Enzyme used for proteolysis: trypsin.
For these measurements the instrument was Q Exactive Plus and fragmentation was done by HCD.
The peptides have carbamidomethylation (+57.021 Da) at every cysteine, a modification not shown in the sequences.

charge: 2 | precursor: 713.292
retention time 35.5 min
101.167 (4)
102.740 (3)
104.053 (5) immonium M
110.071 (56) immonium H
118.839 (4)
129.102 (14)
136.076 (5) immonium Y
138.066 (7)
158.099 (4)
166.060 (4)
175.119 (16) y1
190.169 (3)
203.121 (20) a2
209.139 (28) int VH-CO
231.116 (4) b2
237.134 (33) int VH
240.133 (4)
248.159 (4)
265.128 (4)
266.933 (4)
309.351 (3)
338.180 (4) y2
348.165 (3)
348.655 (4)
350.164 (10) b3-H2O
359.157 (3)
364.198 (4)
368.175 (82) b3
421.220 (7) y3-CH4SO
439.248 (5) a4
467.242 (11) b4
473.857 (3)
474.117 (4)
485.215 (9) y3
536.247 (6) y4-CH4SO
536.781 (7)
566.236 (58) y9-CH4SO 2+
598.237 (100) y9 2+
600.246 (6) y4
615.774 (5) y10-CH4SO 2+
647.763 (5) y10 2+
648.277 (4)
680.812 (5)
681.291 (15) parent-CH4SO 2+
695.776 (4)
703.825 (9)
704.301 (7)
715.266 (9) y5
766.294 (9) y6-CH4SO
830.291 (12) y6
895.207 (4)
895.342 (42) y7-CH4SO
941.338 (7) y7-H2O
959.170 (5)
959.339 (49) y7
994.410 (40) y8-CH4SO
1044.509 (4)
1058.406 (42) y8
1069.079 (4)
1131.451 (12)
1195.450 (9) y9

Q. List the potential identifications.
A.
1. MVHVEDDDM[Oxidation]YR: 99%

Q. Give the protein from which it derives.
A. Tyrosinase copper-binding domain-containing protein (AXG93_4027s1110, A0A176W5U5), residues 846 to 856 (not unique: other genes encoding it, 5).

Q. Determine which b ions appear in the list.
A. b2, b3 and b4.

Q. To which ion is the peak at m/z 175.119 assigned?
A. You are looking at y1 at m/z 175.119, which corresponds to the last residue (R), charge 1+.